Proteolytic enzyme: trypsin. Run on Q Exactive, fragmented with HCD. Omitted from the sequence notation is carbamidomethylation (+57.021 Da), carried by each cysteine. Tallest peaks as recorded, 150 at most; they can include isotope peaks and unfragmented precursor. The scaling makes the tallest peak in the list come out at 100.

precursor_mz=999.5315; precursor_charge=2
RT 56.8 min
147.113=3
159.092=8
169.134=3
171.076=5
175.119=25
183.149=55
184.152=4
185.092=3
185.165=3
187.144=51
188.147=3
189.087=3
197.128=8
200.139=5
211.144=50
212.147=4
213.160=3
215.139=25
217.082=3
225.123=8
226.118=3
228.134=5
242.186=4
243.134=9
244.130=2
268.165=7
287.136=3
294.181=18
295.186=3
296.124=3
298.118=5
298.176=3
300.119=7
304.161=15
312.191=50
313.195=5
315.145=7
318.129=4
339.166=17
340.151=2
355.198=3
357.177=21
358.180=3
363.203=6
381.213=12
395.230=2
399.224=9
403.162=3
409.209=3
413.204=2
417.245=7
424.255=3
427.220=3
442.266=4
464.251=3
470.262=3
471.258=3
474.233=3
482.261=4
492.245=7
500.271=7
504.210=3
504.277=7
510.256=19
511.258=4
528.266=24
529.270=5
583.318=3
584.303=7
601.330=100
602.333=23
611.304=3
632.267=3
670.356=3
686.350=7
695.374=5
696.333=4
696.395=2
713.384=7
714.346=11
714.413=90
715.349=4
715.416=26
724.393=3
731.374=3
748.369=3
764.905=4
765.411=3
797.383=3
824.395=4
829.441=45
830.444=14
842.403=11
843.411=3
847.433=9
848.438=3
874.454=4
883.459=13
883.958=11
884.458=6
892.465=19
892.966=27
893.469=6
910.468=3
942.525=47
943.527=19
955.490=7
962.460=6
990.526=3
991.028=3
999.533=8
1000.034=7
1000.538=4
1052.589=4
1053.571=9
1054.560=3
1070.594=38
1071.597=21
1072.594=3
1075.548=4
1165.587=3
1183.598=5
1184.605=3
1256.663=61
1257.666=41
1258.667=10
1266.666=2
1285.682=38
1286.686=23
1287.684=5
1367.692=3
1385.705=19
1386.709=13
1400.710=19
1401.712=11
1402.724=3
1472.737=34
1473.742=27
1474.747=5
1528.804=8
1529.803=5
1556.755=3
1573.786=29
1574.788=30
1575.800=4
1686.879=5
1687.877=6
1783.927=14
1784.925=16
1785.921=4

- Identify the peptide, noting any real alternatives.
  TIPLTSEWQLDLPSIER, 99%

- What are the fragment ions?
  m/z 159.092: immonium W
m/z 171.076: int TS-H2O
m/z 175.119: y1
m/z 183.149: int IP-CO
m/z 184.152: int IP-CO+i
m/z 185.092: int PS
m/z 187.144: a2
m/z 188.147: a2+i
m/z 189.087: int TS
m/z 197.128: b2-H2O
m/z 211.144: int IP
m/z 212.147: int IP+i
m/z 215.139: b2
m/z 217.082: int SE
m/z 225.123: int IE-H2O
m/z 243.134: int IE
m/z 287.136: y2-NH3
m/z 294.181: b3-H2O
m/z 295.186: b3-H2O+i
m/z 298.176: int LPS
m/z 300.119: int TSE-H2O
m/z 304.161: y2
m/z 312.191: b3
m/z 313.195: b3+i
m/z 315.145: int WQ
m/z 318.129: int TSE
m/z 357.177: int QLD
m/z 358.180: int QLD+i
m/z 399.224: int PLTS
m/z 403.162: int SEW
m/z 413.204: int DLPS
m/z 417.245: y3
m/z 427.220: int PSIE
m/z 470.262: int QLDL
m/z 504.210: int TSEW
m/z 504.277: y4
m/z 528.266: int PLTSE
m/z 529.270: int PLTSE+i
m/z 583.318: y5-H2O
m/z 584.303: y5-NH3
m/z 601.330: y5
m/z 602.333: y5+i
m/z 714.346: int PLTSEW
m/z 714.413: y6
m/z 715.349: int PLTSEW+i
m/z 715.416: y6+i
m/z 724.393: b7-H2O
m/z 829.441: y7
m/z 830.444: y7+i
m/z 883.459: y15-H2O^2
m/z 883.958: y15-H2O^2+i
m/z 884.458: y15-H2O^2+2i
m/z 892.465: y15^2
m/z 892.966: y15^2+i
m/z 893.469: y15^2+2i
m/z 910.468: b8-H2O
m/z 942.525: y8
m/z 943.527: y8+i
m/z 990.526: p-H2O^2
m/z 991.028: p-H2O^2+i
m/z 999.533: p^2
m/z 1000.034: p^2+i
m/z 1000.538: p^2+2i
m/z 1256.663: y10
m/z 1257.666: y10+i
m/z 1258.667: y10+2i
m/z 1367.692: y11-H2O
m/z 1385.705: y11
m/z 1386.709: y11+i
m/z 1472.737: y12
m/z 1473.742: y12+i
m/z 1474.747: y12+2i
m/z 1556.755: y13-NH3
m/z 1573.786: y13
m/z 1574.788: y13+i
m/z 1575.800: y13+2i
m/z 1686.879: y14
m/z 1687.877: y14+i
m/z 1783.927: y15
m/z 1784.925: y15+i
m/z 1785.921: y15+2i